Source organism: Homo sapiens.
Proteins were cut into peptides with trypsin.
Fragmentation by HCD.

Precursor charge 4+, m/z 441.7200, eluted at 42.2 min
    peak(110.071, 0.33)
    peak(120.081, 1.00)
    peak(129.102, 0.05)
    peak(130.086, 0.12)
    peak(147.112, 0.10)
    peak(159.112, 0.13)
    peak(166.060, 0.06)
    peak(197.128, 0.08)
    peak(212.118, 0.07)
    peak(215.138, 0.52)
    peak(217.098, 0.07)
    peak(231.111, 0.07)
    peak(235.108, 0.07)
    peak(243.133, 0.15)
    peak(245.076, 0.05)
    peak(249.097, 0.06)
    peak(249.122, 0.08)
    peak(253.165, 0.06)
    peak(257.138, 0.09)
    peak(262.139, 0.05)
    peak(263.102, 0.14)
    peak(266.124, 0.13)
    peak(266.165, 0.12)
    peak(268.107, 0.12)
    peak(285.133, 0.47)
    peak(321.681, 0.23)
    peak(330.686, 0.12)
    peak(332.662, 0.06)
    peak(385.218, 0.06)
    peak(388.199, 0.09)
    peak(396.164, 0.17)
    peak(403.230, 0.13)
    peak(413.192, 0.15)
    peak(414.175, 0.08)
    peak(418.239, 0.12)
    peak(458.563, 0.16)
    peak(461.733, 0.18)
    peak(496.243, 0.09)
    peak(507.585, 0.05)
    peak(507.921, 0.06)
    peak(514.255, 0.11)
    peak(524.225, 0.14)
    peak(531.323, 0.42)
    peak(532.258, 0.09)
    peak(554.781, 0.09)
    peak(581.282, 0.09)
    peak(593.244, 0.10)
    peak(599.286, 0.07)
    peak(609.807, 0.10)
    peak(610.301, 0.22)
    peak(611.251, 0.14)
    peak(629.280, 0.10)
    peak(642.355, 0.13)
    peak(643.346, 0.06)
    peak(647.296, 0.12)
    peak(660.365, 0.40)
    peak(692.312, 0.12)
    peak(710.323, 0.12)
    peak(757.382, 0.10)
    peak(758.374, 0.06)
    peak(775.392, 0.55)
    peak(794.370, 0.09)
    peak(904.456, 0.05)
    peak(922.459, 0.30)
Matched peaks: 147.112: y1+ +K, 262.139: y2+ +D, 418.239: y3+ +R, 531.323: y4+ +L, 266.165: y4++, 660.365: y5+ +E, 330.686: y5++, 775.392: y6+ +D, 388.199: y6++, 922.459: y7+ +F, 461.733: y7++, 554.781: y9++ +SV, 243.133: b2+ +LE, 129.102: y1-H2O+, 130.086: y1-NH3+, 642.355: y5-H2O+, 321.681: y5-H2O++, 757.382: y6-H2O+, 904.456: y7-H2O+, 610.301: y10-H2O++, 413.192: b7-NH3++, 215.138: a2+, 235.108: FD-CO internal, 245.076: DE internal, 257.138: FH-CO internal, 263.102: FD internal, 285.133: FH internal, 385.218: LRD internal, 396.164: EFH-H2O internal, 414.175: EFH internal, 110.071: imm(H), 120.081: imm(F)
Sequence: LEFHQ[+0.9840]SVFDELRDK, 90%; else LEFHQSVFDELRDK with an M+1 precursor, 10%
A deamidated peptide is hard to tell from a heavier isotope of the unmodified one.
Monoisotopic mass: 1762.8526 Da; Explained intensity: 69%; Protein match: Negative elongation factor B (NELFB, Q8WX92); Location: 59-72; Stretches of unproven order: L1-E2, F3-Q5, S6-V7